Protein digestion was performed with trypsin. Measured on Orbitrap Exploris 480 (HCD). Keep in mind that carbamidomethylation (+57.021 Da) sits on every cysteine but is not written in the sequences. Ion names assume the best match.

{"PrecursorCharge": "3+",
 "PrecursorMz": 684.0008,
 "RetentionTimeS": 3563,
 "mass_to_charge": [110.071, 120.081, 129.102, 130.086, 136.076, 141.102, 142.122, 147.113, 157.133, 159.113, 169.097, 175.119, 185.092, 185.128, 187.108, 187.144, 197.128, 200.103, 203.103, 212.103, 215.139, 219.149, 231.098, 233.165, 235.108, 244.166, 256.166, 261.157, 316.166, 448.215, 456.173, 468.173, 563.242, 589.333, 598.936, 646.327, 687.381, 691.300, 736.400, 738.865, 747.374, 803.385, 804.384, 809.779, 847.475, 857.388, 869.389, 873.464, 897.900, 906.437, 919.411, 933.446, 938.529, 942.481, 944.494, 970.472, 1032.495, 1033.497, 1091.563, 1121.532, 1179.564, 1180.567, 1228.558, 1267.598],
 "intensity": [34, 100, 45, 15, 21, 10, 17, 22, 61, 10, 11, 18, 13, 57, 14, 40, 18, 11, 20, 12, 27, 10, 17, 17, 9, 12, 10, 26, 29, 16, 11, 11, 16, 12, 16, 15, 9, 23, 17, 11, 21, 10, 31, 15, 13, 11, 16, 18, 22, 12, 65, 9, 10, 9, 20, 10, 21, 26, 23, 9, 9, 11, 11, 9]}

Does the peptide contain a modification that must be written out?
No, there is none to report.

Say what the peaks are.
110.071 = Imm-H | 120.081 = Imm-F | 129.102 = y(1)-H2O | 130.086 = y(1)-NH3 | 147.113 = y(1) | 187.144 = a(2) | 197.128 = b(2)-H2O | 215.139 = b(2) | 261.157 = y(2) | 589.333 = y(5) | 736.400 = y(6) | 738.865 = y(13)^2 | 803.385 = y(14)^2 | 873.464 = y(7) | 944.494 = y(8) | 1091.563 = y(9)

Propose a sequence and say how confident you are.
ITTEEGNDVFAHFSQINK
Estimated probability: 99%

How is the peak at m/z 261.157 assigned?
For m/z 261.157, the assignment is y(2): the last 2 residues (NK), charge 1+.

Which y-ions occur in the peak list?
y1, y2, y5, y6, y7, y8, y9, y13 and y14.